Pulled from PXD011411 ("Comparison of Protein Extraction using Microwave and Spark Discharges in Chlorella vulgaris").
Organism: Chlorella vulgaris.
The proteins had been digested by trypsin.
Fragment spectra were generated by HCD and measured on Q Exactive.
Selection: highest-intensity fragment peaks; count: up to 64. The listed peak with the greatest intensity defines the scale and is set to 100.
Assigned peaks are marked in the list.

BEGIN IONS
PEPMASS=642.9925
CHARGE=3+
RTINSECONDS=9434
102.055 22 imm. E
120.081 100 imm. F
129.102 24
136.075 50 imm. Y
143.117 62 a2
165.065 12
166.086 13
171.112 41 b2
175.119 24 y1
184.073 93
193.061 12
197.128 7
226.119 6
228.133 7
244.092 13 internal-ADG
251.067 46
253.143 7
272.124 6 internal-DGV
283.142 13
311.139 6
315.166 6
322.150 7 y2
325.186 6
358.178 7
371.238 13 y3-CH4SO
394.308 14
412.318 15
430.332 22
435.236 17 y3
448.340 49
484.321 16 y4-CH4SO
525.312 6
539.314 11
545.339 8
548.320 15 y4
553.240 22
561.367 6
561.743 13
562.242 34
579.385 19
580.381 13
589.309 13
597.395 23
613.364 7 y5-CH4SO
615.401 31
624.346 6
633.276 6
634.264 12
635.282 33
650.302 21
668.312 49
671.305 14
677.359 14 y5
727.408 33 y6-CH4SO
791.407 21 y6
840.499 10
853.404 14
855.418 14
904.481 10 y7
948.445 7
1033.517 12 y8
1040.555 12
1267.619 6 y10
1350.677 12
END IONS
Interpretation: AVADGVFYAELNELLM[Oxidation]R
Estimated probability: 99%
Close rivals: none
PTMs: oxidation on M16; Chemical formula: C86H135N21O27S; Precursor error: -0.0 ppm; Bond coverage: 10 of 16; Protein: 40S ribosomal protein S3 (D9Q98_002542, A0A9D4TTQ9); Position in protein: 9-25; Organism: Chlorella vulgaris; Observed mass: 1925.956 Da